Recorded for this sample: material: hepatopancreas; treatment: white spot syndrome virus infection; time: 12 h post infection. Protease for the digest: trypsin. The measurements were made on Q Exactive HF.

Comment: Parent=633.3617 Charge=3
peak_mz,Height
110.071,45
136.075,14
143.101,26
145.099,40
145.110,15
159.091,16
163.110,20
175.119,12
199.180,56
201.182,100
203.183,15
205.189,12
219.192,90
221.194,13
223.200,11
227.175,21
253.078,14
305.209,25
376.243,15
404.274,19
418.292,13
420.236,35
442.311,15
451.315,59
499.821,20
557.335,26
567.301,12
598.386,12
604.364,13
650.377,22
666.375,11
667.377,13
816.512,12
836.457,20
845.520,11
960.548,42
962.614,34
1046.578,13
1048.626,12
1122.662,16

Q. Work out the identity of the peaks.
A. 451.32 y1, 199.18 a2, 557.34 y4++, 305.21 intact tag, 650.38 y5++, 227.18 b2, 499.82 y3++, 836.46 y9++, 159.09 Imm-W, 442.31 y2++

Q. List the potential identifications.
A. LLSGLDWDDK(itraq8)K(itraq8)
Assignment confidence: 99%

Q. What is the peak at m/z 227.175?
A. The peak at m/z 227.175 is the ion b2, which here means the first 2 residues (LL), charge 1+.

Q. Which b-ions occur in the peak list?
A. b2.

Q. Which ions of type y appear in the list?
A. y1, y2, y3, y4, y5 and y9.